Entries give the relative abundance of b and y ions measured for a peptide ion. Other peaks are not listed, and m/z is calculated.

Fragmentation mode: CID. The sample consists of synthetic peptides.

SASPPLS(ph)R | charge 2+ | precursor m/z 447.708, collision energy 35
1) pic 159.076 intensité 120 "b2"
2) pic 175.119 intensité 50 "y1"
3) pic 246.108 intensité 310 "b3"
4) pic 276.631 intensité 220 "y4^2"
5) pic 325.157 intensité 280 "y5^2"
6) pic 342.117 intensité 40 "y2"
7) pic 343.161 intensité 30 "b4"
8) pic 368.673 intensité 1000 "y6^2"
9) pic 404.192 intensité 40 "y7^2"
10) pic 440.214 intensité 30 "b5"
11) pic 552.254 intensité 80 "y4"
12) pic 553.298 intensité 50 "b6"
13) pic 649.307 intensité 620 "y5"
14) pic 720.296 intensité 30 "b7"
15) pic 736.339 intensité 200 "y6"

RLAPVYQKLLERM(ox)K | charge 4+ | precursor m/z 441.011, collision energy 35
1) pic 135.600 intensité 82 "b2^2"
2) pic 219.645 intensité 151 "b4^2"
3) pic 225.628 intensité 55 "y3^2"
4) pic 269.179 intensité 41 "b5^2"
5) pic 270.192 intensité 41 "b2"
6) pic 341.230 intensité 918 "b3"
7) pic 346.692 intensité 27 "y5^2"
8) pic 350.711 intensité 27 "b6^2"
9) pic 394.917 intensité 27 "b10^3"
10) pic 403.234 intensité 260 "y6^2"
11) pic 408.897 intensité 479 "y9^3"
12) pic 450.249 intensité 27 "y3"
13) pic 467.281 intensité 260 "y7^2"
14) pic 474.271 intensité 260 "y11^3"
15) pic 478.787 intensité 27 "b8^2"
16) pic 489.965 intensité 68 "b12^3"
17) pic 497.950 intensité 55 "y12^3"
18) pic 531.310 intensité 356 "y8^2"
19) pic 535.329 intensité 164 "b9^2"
20) pic 537.351 intensité 589 "b5"
21) pic 538.976 intensité 123 "b13^3"
22) pic 579.292 intensité 41 "y4"
23) pic 591.872 intensité 27 "b10^2"
24) pic 612.842 intensité 1000 "y9^2"
25) pic 656.393 intensité 27 "b11^2"
26) pic 662.376 intensité 151 "y10^2"
27) pic 692.376 intensité 41 "y5"
28) pic 700.414 intensité 68 "b6"
29) pic 710.903 intensité 41 "y11^2"
30) pic 734.443 intensité 123 "b12^2"
31) pic 746.421 intensité 14 "y12^2"
32) pic 805.460 intensité 41 "y6"
33) pic 828.473 intensité 41 "b7"

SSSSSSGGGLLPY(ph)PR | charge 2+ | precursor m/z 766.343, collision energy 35
1) pic 272.172 intensité 60 "y2"
2) pic 515.201 intensité 20 "y3"
3) pic 523.199 intensité 10 "b6"
4) pic 580.221 intensité 10 "b7"
5) pic 612.254 intensité 1000 "y4"
6) pic 635.795 intensité 20 "y12^2"
7) pic 637.242 intensité 10 "b8"
8) pic 694.264 intensité 10 "b9"
9) pic 722.827 intensité 10 "y14^2"
10) pic 725.338 intensité 470 "y5"
11) pic 807.348 intensité 130 "b10"
12) pic 838.422 intensité 40 "y6"
13) pic 895.444 intensité 60 "y7"
14) pic 920.432 intensité 320 "b11"
15) pic 952.465 intensité 60 "y8"
16) pic 1009.487 intensité 100 "y9"
17) pic 1017.485 intensité 10 "b12"
18) pic 1096.519 intensité 70 "y10"
19) pic 1183.551 intensité 30 "y11"
20) pic 1260.514 intensité 100 "b13"

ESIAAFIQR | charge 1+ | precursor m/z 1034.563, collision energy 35
1) pic 303.178 intensité 10 "y2"
2) pic 401.203 intensité 20 "b4"
3) pic 416.262 intensité 50 "y3"
4) pic 472.240 intensité 170 "b5"
5) pic 563.330 intensité 50 "y4"
6) pic 619.309 intensité 70 "b6"
7) pic 634.367 intensité 70 "y5"
8) pic 705.404 intensité 70 "y6"
9) pic 732.393 intensité 30 "b7"
10) pic 818.488 intensité 60 "y7"
11) pic 860.451 intensité 10 "b8"
12) pic 905.520 intensité 1000 "y8"

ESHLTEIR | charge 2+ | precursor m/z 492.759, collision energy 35
1) pic 288.203 intensité 684 "y2"
2) pic 354.141 intensité 158 "b3"
3) pic 384.722 intensité 1000 "y6^2"
4) pic 417.246 intensité 105 "y3"
5) pic 428.238 intensité 211 "y7^2"
6) pic 467.225 intensité 158 "b4"
7) pic 518.293 intensité 474 "y4"
8) pic 631.377 intensité 421 "y5"
9) pic 697.315 intensité 368 "b6"

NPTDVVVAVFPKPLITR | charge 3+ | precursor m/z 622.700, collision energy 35
1) pic 195.129 intensité 68 "y3^2"
2) pic 212.103 intensité 57 "b2"
3) pic 313.151 intensité 11 "b3"
4) pic 364.245 intensité 11 "y6^2"
5) pic 389.251 intensité 11 "y3"
6) pic 412.771 intensité 102 "y7^2"
7) pic 428.178 intensité 45 "b4"
8) pic 486.305 intensité 205 "y8^2"
9) pic 527.246 intensité 34 "b5"
10) pic 535.840 intensité 102 "y9^2"
11) pic 571.358 intensité 250 "y10^2"
12) pic 599.388 intensité 102 "y5"
13) pic 670.427 intensité 489 "y12^2"
14) pic 719.961 intensité 227 "y13^2"
15) pic 725.383 intensité 23 "b7"
16) pic 727.482 intensité 11 "y6"
17) pic 777.474 intensité 1000 "y14^2"
18) pic 796.420 intensité 23 "b8"
19) pic 824.535 intensité 227 "y7"
20) pic 827.998 intensité 705 "y15^2"
21) pic 876.525 intensité 68 "y16^2"
22) pic 895.488 intensité 23 "b9"
23) pic 971.604 intensité 57 "y8"

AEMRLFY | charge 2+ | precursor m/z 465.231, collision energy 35
1) pic 182.081 intensité 1000 "y1"
2) pic 201.087 intensité 63 "b2"
3) pic 329.150 intensité 254 "y2"
4) pic 374.694 intensité 111 "b6^2"
5) pic 442.234 intensité 111 "y3"
6) pic 488.229 intensité 32 "b4"
7) pic 598.335 intensité 63 "y4"
8) pic 601.313 intensité 79 "b5"
9) pic 729.375 intensité 190 "y5"
10) pic 748.381 intensité 444 "b6"

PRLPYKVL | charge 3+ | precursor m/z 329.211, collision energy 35
1) pic 127.584 intensité 10 "b2^2"
2) pic 132.102 intensité 90 "y1"
3) pic 184.126 intensité 30 "b3^2"
4) pic 231.170 intensité 30 "y2"
5) pic 232.653 intensité 30 "b4^2"
6) pic 254.161 intensité 220 "b2"
7) pic 310.194 intensité 270 "y5^2"
8) pic 314.184 intensité 1000 "b5^2"
9) pic 359.265 intensité 100 "y3"
10) pic 367.245 intensité 250 "b3"
11) pic 378.232 intensité 120 "b6^2"
12) pic 427.766 intensité 500 "b7^2"
13) pic 444.787 intensité 180 "y7^2"
14) pic 522.329 intensité 130 "y4"
15) pic 619.381 intensité 60 "y5"
16) pic 627.361 intensité 100 "b5"

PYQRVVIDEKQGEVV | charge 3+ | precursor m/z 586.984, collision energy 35
1) pic 217.155 intensité 40 "y2"
2) pic 261.123 intensité 30 "b2"
3) pic 273.145 intensité 10 "b4^2"
4) pic 322.679 intensité 60 "b5^2"
5) pic 372.214 intensité 230 "b6^2"
6) pic 428.756 intensité 110 "b7^2"
7) pic 452.225 intensité 20 "y8^2"
8) pic 486.269 intensité 190 "b8^2"
9) pic 508.767 intensité 70 "y9^2"
10) pic 531.277 intensité 20 "y5"
11) pic 545.283 intensité 20 "b4"
12) pic 550.790 intensité 70 "b9^2"
13) pic 614.838 intensité 50 "b10^2"
14) pic 644.352 intensité 50 "b5"
15) pic 659.372 intensité 50 "y6"
16) pic 678.867 intensité 40 "b11^2"
17) pic 685.886 intensité 20 "y12^2"
18) pic 707.378 intensité 30 "b12^2"
19) pic 743.420 intensité 160 "b6"
20) pic 749.915 intensité 150 "y13^2"
21) pic 771.899 intensité 580 "b13^2"
22) pic 788.415 intensité 80 "y7"
23) pic 821.433 intensité 1000 "b14^2"
24) pic 831.446 intensité 150 "y14^2"
25) pic 856.504 intensité 120 "b7"
26) pic 903.442 intensité 120 "y8"
27) pic 971.531 intensité 60 "b8"
28) pic 1016.526 intensité 70 "y9"
29) pic 1100.573 intensité 60 "b9"

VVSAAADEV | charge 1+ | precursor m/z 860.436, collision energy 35
1) pic 357.213 intensité 50 "b4"
2) pic 428.250 intensité 30 "b5"
3) pic 499.287 intensité 80 "b6"
4) pic 504.230 intensité 80 "y5"
5) pic 575.267 intensité 50 "y6"
6) pic 614.314 intensité 140 "b7"
7) pic 662.299 intensité 80 "y7"
8) pic 743.357 intensité 1000 "b8"
9) pic 761.368 intensité 50 "y8"

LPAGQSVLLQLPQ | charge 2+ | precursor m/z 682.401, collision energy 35
1) pic 244.129 intensité 830 "y2"
2) pic 357.213 intensité 330 "y3"
3) pic 467.261 intensité 50 "b5"
4) pic 485.272 intensité 110 "y4"
5) pic 598.356 intensité 120 "y5"
6) pic 653.362 intensité 170 "b7"
7) pic 711.440 intensité 130 "y6"
8) pic 766.446 intensité 140 "b8"
9) pic 879.530 intensité 150 "b9"
10) pic 897.540 intensité 10 "y8"
11) pic 1007.588 intensité 260 "b10"
12) pic 1120.672 intensité 1000 "b11"

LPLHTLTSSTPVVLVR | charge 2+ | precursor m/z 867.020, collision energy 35
1) pic 274.187 intensité 20 "y2"
2) pic 324.228 intensité 20 "b3"
3) pic 387.271 intensité 120 "y3"
4) pic 435.774 intensité 30 "y8^2"
5) pic 461.287 intensité 160 "b4"
6) pic 475.769 intensité 30 "b9^2"
7) pic 479.290 intensité 20 "y9^2"
8) pic 486.340 intensité 90 "y4"
9) pic 526.293 intensité 30 "b10^2"
10) pic 529.814 intensité 50 "y10^2"
11) pic 562.335 intensité 150 "b5"
12) pic 574.819 intensité 20 "b11^2"
13) pic 585.408 intensité 30 "y5"
14) pic 624.353 intensité 10 "b12^2"
15) pic 636.880 intensité 30 "y12^2"
16) pic 673.888 intensité 70 "b13^2"
17) pic 675.419 intensité 310 "b6"
18) pic 682.461 intensité 410 "y6"
19) pic 705.409 intensité 700 "y13^2"
20) pic 730.430 intensité 40 "b14^2"
21) pic 761.951 intensité 170 "y14^2"
22) pic 776.466 intensité 170 "b7"
23) pic 783.509 intensité 260 "y7"
24) pic 810.478 intensité 250 "y15^2"
25) pic 870.541 intensité 20 "y8"
26) pic 950.531 intensité 70 "b9"
27) pic 957.573 intensité 570 "y9"
28) pic 1051.578 intensité 120 "b10"
29) pic 1058.620 intensité 1000 "y10"
30) pic 1148.631 intensité 20 "b11"
31) pic 1171.704 intensité 600 "y11"
32) pic 1247.699 intensité 40 "b12"
33) pic 1272.752 intensité 670 "y12"
34) pic 1346.768 intensité 90 "b13"
35) pic 1409.811 intensité 80 "y13"
36) pic 1459.852 intensité 30 "b14"
37) pic 1522.895 intensité 70 "y14"
38) pic 1558.920 intensité 60 "b15"

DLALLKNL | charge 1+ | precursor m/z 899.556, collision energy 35
1) pic 300.155 intensité 340 "b3"
2) pic 374.240 intensité 220 "y3"
3) pic 413.239 intensité 630 "b4"
4) pic 487.324 intensité 170 "y4"
5) pic 526.324 intensité 740 "b5"
6) pic 600.408 intensité 140 "y5"
7) pic 654.419 intensité 140 "b6"
8) pic 671.445 intensité 120 "y6"
9) pic 768.461 intensité 1000 "b7"
10) pic 784.529 intensité 300 "y7"